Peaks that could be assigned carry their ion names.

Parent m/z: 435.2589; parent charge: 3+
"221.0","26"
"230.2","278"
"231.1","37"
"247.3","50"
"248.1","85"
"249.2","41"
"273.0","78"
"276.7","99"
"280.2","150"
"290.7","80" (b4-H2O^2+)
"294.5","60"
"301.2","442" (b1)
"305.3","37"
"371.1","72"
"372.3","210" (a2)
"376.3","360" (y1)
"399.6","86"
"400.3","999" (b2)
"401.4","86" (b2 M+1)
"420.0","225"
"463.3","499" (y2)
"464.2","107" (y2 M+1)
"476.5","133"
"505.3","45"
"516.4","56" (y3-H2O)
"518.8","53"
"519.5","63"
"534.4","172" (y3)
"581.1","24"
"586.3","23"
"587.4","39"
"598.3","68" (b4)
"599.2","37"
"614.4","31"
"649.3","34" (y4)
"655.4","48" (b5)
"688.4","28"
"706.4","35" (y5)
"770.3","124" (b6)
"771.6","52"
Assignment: (+229.16)-AVPTGDASK(+229.16)
ID confidence: 0.99
Precursor error: -0.0 ppm
Cleavages seen: 7 of 8
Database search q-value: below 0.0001
Organism: Mus musculus
Neutral mass: 1302.755 Da
Residues whose order the peaks leave open: P3-T4

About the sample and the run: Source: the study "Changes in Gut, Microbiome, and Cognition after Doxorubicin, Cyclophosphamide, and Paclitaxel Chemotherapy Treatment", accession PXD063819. The specimen is from Mus musculus. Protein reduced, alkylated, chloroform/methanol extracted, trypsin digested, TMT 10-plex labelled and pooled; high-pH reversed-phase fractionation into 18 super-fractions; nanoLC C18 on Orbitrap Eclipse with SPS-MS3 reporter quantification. Proteins were proteolysed with trypsin. Acquisition instrument: Orbitrap Eclipse. The fragment scans are low resolution (about ±0.5 m/z).